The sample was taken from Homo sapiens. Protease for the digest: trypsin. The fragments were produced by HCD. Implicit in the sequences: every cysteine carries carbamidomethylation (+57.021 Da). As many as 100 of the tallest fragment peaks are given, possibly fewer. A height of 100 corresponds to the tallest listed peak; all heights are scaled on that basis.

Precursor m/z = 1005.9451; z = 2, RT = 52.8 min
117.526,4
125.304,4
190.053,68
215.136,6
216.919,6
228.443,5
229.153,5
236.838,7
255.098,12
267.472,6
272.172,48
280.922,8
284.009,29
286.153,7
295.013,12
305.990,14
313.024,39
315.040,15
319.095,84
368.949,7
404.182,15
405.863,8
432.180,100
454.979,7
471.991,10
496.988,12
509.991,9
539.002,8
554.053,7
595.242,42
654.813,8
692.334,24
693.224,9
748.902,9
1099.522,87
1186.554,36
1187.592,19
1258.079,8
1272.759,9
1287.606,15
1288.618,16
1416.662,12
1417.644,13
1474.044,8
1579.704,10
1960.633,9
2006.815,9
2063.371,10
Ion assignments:
| m/z | ion |
|---|---|
| 272.172 | y2 |
| 692.334 | y5 |
| 1099.522 | y8 |
| 1186.554 | y9 |
| 1287.606 | y10 |
| 1579.704 | y12 |
| 190.053 | b1 |
| 319.095 | b2 |
| 432.180 | b3 |
| 595.242 | b4 |
| 255.098 | b2-CH4SO |
| 404.182 | a3 |
| 1288.618 | y10 M+1 |
What it could be:
* (ac)-M(ox)ELYETSPYFYQEPR 99%
Mods: acetylation on the N-terminus and oxidation on M1; Elemental formula: C92H127N19O30S; Backbone bonds with an ion: 9 of 14; From protein: Myogenin (MYOG, P15173); Position in protein: 1-15; Taxon: Homo sapiens; Stretches of unproven order: P8-F10, Y11-E13, P14-R15